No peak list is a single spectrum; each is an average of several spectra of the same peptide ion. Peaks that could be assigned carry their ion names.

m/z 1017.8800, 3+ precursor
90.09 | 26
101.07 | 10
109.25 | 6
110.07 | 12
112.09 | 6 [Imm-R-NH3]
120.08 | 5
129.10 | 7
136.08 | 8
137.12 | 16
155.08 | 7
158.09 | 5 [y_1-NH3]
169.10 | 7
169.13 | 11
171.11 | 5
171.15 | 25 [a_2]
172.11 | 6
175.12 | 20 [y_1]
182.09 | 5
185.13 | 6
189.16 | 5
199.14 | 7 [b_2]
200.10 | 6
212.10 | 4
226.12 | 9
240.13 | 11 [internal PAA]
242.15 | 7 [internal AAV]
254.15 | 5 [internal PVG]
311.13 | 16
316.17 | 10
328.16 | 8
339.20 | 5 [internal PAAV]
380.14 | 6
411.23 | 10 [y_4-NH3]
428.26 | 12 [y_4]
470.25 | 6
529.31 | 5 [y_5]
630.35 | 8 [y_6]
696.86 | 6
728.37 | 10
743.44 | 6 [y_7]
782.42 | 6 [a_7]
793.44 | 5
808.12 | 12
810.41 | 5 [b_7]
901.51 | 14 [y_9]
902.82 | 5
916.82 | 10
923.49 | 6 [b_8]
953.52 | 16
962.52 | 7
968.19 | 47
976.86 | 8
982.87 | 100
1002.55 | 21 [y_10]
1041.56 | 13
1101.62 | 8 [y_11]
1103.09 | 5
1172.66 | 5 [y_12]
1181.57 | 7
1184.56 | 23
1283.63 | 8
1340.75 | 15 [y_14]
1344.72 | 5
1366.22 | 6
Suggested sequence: VVPNDREITM[Carbamidomethyl]RELTPAAVTGTLTTPVGR (leaning, 75%); else VVPNDREITMRE[Carbamidomethyl]LTPAAVTGTLTTPVGR (doubtful, 15%)
Localization is not certain.
Source protein: Aspartate-semialdehyde dehydrogenase (asd, P0A9Q9) | Protein positions: 304-331 | Protein's organism: Escherichia coli

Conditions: Derived from Escherichia coli. How were the ions fragmented? By HCD.